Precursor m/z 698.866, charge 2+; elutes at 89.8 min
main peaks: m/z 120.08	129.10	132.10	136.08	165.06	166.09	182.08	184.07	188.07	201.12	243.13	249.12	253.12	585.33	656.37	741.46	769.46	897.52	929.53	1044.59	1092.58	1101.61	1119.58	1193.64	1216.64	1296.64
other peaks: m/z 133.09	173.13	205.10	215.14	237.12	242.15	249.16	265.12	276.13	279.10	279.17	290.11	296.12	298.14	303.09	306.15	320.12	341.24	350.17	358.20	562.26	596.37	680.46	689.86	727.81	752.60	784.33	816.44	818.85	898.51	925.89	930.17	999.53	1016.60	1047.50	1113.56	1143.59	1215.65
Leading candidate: VTDRLAIQFGNY
Estimated probability: 99%
Monoisotopic mass: 1395.7147 Da; Share of listed intensity explained: 48%; Backbone bonds with an ion: 8 of 11; Protein match: Biglycan (BGN, P21810); Residues: 355-366; Protein's organism: Homo sapiens
Interpreted peaks: F immonium at 120.08, Y immonium at 136.08, a(2) at 173.13, y(1) at 182.08, b(2) at 201.12, int(FG) at 205.10, int(IQ) at 242.15, int(QF) at 276.13, y(2)-NH3 at 279.10, y(2) at 296.12, b(3)-H2O at 298.14, b(5) at 585.33, b(6) at 656.37, prec-H2O++ at 689.86, a(7) at 741.46, b(7) at 769.46, b(8) at 897.52, a(9) at 1016.60, b(9) at 1044.59, b(10) at 1101.61, b(11) at 1215.65

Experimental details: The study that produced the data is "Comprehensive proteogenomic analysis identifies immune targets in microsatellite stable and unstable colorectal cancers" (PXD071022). Source species: Homo sapiens. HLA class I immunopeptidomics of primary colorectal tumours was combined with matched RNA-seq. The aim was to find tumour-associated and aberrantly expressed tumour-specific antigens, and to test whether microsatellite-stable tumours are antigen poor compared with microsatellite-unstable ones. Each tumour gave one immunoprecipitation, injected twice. Experimental condition: material: primary tumor tissue (large intestine); clinical group: colorectal adenocarcinoma; extract: HLA class I peptides (W6/32 immunoprecipitation). Take into account that no protease digestion was applied to these peptides. Run on Orbitrap Ascend.